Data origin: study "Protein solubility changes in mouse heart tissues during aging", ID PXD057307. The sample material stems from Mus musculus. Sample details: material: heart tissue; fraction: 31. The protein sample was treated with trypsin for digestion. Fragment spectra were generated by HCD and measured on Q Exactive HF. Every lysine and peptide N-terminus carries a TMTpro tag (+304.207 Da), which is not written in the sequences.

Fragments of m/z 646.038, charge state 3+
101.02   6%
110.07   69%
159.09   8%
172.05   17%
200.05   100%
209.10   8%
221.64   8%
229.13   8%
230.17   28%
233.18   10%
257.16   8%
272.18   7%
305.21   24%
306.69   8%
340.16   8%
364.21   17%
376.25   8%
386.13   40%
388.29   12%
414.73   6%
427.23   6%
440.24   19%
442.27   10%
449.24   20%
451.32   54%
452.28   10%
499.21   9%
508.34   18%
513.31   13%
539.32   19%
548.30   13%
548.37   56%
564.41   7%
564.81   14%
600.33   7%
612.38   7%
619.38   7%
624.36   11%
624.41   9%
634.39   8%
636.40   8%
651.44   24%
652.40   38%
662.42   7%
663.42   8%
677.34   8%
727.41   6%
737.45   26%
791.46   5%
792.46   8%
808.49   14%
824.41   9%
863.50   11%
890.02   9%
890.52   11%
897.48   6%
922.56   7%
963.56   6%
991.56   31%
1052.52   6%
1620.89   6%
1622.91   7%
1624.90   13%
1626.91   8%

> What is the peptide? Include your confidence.
FSLPGGQHATQGK, 0.99

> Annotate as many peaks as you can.
y1 at 451.32; y2 at 508.34; y3 at 636.40; y4 at 737.45; y5 at 808.49; b1 at 452.28; b2 at 539.32; b3 at 652.40; b6 at 863.50; b7 at 991.56; b8++ at 564.81; b9++ at 600.33; y3-NH3 at 619.38; y5-NH3 at 791.46; b3-H2O at 634.39; a3 at 624.41; a7 at 963.56; int. PGGQ at 340.16; H immonium at 110.07; intact tag at 305.21